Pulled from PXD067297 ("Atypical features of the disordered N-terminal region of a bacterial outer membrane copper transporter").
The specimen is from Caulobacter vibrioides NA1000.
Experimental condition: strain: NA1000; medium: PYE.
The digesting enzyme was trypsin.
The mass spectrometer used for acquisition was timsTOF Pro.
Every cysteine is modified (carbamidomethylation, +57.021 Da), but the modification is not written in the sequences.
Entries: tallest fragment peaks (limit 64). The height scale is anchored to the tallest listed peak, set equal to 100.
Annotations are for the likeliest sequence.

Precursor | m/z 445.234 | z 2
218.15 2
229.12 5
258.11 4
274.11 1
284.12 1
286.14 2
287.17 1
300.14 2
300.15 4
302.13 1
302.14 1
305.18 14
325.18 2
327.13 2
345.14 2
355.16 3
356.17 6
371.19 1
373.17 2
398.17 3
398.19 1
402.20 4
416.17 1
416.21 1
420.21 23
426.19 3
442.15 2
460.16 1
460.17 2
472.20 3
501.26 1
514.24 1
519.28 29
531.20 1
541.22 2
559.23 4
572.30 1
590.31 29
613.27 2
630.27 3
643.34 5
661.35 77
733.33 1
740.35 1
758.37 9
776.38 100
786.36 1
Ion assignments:
| m/z | ion |
|---|---|
| 218.15 | y_2 |
| 305.18 | y_3 |
| 420.21 | y_4 |
| 519.28 | y_5 |
| 590.31 | y_6 |
| 661.35 | y_7 |
| 776.38 | y_8 |
| 229.12 | b_2 |
| 300.15 | b_3 |
| 371.19 | b_4 |
| 287.17 | y_3-H2O |
| 402.20 | y_4-H2O |
| 501.26 | y_5-H2O |
| 572.30 | y_6-H2O |
| 643.34 | y_7-H2O |
| 758.37 | y_8-H2O |
| 258.11 | int(DAA) |
| 286.14 | int(AVD) |
| 373.17 | int(AVDS) |
Call: IDAAVDSAK (99%)
Matched intensity: 84%
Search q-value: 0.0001
Protein: 2-oxoglutarate-dependent ethylene/succinate-forming enzyme (CCNA_00200, A0A0H3C4P2)